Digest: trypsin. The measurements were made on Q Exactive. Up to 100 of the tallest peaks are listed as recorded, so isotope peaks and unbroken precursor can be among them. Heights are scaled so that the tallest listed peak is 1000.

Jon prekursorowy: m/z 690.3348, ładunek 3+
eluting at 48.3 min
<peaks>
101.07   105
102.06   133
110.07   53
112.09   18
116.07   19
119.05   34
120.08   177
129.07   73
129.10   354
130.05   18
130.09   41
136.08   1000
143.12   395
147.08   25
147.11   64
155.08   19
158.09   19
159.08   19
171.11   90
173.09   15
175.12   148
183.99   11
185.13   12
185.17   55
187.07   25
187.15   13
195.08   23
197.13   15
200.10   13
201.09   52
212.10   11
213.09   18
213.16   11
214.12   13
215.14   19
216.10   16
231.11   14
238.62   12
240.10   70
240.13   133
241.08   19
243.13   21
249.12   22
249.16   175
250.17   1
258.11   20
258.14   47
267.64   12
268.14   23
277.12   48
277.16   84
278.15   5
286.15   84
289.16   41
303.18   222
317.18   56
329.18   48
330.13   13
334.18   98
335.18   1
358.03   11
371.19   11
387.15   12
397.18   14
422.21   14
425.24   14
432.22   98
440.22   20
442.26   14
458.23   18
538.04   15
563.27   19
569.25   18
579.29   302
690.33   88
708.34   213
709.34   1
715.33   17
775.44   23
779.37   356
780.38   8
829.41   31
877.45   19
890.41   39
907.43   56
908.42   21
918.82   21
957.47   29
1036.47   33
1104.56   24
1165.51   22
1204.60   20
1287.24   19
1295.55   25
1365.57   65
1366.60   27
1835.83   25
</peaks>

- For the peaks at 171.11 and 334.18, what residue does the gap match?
  The gap amounts to 163.07; the matching residue is tyrosine (Y) at residue mass 163.06.

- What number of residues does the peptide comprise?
  Peptide length = 17 residues.

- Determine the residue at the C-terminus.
  That is arginine (R).

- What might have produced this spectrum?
  1. GLYLEKAEEEQAEFEQR, high, 99%

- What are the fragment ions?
  136.08 [imm. Y], 143.12 [a2], 779.37 [y6], 579.29 [y4], 303.18 [y2], 708.34 [y5], 120.08 [imm. F], 249.16 [LY-CO internal], 175.12 [y1], 240.13 [EK-H2O internal], 102.06 [imm. E], 101.07 [imm. Q], 432.22 [y3], 334.18 [b3], 171.11 [b2], 277.16 [LY internal], 286.15 [y2-NH3], 240.10 [EQ-H2O internal], 907.43 [y7], 201.09 [AE internal], 329.18 [EKA internal], 277.12 [EF internal], 258.14 [EK internal], 890.41 [y7-NH3], 1036.47 [y8], 775.44 [b7], 249.12 [EF-CO internal], 1165.51 [y9], 243.13 [LE internal], 258.11 [EQ internal], 158.09 [y1-NH3], 215.14 [LE-CO internal], 112.09 [imm. R-NH3], 173.09 [AE-CO internal], 200.10 [QA internal], 330.13 [AEE internal], 780.38 [y6+i], 250.17 [LY-CO internal+i], 709.34 [y5+i], 335.18 [b3+i]